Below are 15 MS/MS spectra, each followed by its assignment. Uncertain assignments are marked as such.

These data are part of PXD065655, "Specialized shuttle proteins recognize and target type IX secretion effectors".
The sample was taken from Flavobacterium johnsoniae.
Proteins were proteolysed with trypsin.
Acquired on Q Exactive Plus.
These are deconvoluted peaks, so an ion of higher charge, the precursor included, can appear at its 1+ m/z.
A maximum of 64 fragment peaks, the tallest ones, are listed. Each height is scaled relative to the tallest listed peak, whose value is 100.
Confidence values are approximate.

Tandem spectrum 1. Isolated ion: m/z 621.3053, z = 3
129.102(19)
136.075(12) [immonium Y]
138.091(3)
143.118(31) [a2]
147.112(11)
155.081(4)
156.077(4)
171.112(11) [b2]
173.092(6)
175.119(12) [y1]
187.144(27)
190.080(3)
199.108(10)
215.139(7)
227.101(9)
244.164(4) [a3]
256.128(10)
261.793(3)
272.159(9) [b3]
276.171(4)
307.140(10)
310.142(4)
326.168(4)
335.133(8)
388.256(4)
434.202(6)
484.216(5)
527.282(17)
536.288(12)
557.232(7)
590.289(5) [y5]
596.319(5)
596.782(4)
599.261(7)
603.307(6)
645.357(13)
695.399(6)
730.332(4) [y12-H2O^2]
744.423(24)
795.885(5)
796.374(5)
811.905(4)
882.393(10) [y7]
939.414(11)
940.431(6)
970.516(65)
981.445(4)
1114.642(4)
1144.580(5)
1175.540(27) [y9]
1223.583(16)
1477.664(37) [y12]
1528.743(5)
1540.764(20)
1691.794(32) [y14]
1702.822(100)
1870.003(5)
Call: GITINTSH(cam)VEYETANR, 0.60; or GITINTSHVE(cam)YETANR, 0.10

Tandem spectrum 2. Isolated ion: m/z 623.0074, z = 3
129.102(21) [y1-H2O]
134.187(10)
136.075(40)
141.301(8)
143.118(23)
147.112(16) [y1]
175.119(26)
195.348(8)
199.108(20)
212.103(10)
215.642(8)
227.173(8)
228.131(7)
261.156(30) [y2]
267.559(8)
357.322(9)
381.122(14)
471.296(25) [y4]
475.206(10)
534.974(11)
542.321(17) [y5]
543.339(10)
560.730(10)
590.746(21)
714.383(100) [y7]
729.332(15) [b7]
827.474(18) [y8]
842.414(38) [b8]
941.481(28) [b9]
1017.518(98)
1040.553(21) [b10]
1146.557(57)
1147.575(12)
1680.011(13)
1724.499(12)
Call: KAGD(cam)WGGIVVLGDAPINK, 0.60; or (cam)-KAGDWGGIVVLGDAPINK, 0.05

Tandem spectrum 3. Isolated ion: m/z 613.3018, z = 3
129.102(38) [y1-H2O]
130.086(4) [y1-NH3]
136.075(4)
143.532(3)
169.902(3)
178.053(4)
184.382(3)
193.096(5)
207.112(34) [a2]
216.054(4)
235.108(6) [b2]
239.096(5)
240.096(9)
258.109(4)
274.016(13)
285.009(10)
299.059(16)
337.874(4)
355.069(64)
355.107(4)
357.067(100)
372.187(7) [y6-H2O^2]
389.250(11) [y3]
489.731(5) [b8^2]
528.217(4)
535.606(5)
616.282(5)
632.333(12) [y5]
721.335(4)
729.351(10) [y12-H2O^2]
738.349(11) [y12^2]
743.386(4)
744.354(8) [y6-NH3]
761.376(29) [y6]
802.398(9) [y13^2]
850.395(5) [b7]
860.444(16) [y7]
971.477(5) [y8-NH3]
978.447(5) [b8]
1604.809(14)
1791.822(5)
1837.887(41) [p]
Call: SFKETQEQVENEGK(cam)K, 0.65; or SFKETQEQVENE(cam)GKK, 0.05

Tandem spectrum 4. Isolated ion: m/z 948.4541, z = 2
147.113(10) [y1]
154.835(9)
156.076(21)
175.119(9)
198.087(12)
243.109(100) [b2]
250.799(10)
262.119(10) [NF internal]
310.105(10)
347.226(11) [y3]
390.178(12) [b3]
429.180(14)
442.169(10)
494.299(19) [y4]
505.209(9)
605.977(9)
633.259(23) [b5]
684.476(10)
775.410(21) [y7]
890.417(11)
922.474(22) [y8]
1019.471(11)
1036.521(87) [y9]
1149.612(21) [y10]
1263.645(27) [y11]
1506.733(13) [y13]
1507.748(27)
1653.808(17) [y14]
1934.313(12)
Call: (cam)-ANFNENINFSGHFSLK, 0.70

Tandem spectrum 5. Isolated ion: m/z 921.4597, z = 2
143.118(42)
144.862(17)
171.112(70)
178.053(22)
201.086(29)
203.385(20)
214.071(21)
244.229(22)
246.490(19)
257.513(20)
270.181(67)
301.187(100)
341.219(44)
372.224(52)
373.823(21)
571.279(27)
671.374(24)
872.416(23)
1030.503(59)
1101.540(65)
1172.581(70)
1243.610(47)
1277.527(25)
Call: unidentified

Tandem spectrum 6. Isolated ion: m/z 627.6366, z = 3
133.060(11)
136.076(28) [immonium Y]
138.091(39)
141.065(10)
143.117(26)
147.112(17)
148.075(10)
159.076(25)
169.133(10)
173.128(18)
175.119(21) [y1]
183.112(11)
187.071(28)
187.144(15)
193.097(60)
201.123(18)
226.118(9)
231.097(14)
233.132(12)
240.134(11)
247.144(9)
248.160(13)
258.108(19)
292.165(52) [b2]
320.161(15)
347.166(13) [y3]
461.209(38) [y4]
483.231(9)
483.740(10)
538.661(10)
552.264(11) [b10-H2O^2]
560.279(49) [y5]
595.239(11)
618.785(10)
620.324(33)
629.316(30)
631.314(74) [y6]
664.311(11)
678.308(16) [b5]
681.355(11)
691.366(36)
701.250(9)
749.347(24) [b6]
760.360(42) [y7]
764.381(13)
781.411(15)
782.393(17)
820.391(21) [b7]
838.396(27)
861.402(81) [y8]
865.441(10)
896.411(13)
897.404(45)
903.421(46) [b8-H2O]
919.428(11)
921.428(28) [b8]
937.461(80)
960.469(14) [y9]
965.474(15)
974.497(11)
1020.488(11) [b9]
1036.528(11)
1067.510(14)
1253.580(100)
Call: KYEAE(cam)AATVTEAVNGDR, 0.35; or KYE(cam)AEAATVTEAVNGDR, 0.30; or K(cam)YEAEAATVTEAVNGDR, 0.05

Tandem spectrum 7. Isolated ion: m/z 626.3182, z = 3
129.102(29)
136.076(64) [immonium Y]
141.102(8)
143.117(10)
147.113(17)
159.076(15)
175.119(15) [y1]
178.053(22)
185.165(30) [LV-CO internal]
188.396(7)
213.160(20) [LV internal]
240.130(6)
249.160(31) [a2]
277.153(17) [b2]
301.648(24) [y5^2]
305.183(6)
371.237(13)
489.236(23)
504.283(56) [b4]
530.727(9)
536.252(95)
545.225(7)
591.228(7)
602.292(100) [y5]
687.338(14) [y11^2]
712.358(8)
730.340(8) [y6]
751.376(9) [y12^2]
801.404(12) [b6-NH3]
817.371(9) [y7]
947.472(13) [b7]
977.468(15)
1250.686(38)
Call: YLVQKE(cam)EISQPSENR, 0.35; or YLVQKEE(cam)ISQPSENR, 0.30; or YLVQK(cam)EEISQPSENR, 0.10

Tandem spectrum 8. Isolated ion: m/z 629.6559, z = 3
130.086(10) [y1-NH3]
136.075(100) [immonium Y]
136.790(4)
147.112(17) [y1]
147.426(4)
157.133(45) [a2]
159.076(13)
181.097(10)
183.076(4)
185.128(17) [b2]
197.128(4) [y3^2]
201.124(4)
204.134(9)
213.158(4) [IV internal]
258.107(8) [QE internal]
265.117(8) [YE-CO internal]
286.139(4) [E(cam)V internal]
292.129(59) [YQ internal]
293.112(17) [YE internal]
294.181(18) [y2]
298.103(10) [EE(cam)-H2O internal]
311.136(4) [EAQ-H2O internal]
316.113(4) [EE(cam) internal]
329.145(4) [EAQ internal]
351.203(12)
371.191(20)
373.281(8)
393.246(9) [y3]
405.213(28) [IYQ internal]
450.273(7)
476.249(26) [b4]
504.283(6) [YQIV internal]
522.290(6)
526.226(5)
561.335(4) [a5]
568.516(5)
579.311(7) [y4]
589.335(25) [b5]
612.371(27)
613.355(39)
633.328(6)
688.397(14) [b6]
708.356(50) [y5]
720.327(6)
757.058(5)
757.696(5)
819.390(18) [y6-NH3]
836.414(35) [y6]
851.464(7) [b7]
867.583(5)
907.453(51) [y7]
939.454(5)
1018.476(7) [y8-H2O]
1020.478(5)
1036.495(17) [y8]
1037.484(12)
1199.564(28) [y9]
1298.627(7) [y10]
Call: AIYQIVYEAQEE(cam)VFK, 0.60; or AIYQLVYEAQE(cam)EVFK, 0.10

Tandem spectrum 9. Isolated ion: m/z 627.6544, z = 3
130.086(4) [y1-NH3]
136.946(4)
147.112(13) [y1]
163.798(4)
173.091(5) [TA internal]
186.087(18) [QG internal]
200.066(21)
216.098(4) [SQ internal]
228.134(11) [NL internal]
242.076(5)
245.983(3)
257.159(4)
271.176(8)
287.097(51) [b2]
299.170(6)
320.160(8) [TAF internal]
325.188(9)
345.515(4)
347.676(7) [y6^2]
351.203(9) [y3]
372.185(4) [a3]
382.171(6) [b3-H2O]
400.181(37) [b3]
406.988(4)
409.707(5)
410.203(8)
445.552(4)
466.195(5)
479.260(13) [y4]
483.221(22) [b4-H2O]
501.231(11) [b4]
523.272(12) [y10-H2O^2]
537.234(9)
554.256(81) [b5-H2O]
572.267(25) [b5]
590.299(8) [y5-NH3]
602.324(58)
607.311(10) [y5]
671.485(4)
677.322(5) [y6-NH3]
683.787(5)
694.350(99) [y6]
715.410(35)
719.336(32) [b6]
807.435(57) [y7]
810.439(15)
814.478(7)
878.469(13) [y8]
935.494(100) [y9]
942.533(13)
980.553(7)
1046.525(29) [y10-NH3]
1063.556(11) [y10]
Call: (cam)-DNLTAFVQGAISQQGFK, 0.50; or D(cam)NLTAFVQGAISQQGFK, 0.20

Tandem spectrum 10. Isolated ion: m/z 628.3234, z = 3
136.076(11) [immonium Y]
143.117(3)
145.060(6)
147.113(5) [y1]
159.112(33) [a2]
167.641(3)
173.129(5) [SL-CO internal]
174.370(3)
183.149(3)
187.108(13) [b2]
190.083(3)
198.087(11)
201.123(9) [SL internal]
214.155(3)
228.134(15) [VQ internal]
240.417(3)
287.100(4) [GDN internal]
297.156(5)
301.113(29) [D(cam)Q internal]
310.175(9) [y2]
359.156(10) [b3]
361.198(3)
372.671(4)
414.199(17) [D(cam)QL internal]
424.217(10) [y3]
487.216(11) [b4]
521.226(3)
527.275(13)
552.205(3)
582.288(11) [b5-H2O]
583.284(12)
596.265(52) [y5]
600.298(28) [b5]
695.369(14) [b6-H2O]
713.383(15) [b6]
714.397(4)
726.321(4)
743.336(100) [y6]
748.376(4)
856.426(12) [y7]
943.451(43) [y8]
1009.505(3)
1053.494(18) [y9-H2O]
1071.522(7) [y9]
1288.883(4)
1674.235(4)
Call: SVD(cam)QLIVQSLFGDNYK, 0.70

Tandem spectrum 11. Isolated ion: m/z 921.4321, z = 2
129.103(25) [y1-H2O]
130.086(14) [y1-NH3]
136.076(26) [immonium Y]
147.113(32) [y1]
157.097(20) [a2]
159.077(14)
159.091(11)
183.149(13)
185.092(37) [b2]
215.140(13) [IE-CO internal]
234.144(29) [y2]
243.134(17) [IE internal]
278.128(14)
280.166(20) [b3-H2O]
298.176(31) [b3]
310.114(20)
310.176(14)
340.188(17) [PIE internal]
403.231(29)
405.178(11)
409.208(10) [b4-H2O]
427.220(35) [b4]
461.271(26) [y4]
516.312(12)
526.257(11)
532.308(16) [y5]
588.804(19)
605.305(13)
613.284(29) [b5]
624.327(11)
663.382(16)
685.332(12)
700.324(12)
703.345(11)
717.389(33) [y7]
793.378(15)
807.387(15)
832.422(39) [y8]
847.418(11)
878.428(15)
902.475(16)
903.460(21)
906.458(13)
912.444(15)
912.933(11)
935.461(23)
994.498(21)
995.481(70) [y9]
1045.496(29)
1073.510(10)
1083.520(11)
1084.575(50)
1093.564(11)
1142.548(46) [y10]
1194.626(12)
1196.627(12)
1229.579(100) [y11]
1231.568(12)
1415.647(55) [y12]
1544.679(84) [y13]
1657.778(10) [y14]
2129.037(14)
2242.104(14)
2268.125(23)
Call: SPIEE(cam)SFYDNAANLSK, 0.90

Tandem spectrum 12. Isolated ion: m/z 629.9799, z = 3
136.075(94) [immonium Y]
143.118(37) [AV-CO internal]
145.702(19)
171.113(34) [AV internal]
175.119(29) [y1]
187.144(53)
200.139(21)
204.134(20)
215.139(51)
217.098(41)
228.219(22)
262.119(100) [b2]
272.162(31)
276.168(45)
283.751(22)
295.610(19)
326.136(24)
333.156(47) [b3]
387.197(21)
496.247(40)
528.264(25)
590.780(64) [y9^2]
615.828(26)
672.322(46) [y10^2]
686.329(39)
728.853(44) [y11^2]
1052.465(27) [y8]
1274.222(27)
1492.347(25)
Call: FNAVIYKEENLYGD(cam)R, 0.30; or FNAVIYKEE(cam)NLYGDR, 0.20; or FNAVIYKE(cam)ENLYGDR, 0.20

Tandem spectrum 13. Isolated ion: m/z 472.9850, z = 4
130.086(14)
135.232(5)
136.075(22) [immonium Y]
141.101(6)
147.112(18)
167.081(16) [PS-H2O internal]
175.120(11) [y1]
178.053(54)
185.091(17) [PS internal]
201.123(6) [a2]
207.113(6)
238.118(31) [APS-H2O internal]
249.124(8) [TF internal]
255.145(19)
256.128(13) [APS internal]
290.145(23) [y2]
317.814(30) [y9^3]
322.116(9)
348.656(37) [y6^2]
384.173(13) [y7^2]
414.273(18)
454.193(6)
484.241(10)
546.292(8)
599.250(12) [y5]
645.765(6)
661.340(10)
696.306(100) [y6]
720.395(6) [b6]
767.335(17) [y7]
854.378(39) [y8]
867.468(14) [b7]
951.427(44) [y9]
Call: IDKYVTFAPSAPGHDS(fo)R, 0.90

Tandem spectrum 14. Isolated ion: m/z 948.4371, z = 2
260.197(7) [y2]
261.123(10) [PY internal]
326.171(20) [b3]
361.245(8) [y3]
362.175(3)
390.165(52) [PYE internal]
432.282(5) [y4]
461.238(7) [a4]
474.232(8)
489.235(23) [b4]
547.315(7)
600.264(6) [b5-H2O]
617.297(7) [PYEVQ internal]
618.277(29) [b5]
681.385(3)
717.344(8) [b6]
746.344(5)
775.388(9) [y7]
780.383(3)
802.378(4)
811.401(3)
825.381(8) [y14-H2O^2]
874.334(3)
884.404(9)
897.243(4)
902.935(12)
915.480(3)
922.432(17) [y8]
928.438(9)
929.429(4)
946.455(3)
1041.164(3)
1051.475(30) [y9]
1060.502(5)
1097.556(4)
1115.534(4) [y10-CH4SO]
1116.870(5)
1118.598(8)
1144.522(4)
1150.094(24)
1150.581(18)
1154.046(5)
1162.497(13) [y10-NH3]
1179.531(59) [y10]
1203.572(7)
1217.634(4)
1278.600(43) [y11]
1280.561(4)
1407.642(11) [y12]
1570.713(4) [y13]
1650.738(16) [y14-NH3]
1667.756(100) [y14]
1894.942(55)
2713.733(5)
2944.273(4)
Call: (fo)-SLPYEVQEM(ox)NNDATLK, 0.75; or S(fo)LPYEVQEM(ox)NNDATLK, 0.10

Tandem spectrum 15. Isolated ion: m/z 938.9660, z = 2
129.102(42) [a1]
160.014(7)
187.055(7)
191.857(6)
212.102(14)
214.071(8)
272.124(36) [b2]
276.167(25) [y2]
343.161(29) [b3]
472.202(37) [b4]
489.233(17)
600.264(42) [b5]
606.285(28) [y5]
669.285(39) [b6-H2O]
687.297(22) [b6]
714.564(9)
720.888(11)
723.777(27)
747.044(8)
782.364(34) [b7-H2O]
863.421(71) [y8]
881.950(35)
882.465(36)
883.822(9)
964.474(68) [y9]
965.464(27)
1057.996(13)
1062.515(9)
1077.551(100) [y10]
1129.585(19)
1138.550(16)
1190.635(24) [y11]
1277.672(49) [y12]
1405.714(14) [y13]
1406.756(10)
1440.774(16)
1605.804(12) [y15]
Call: (cam)-VDAEQSILTGTVSQDTR, 0.60; or VD(cam)AEQSILTGTVSQDTR, 0.15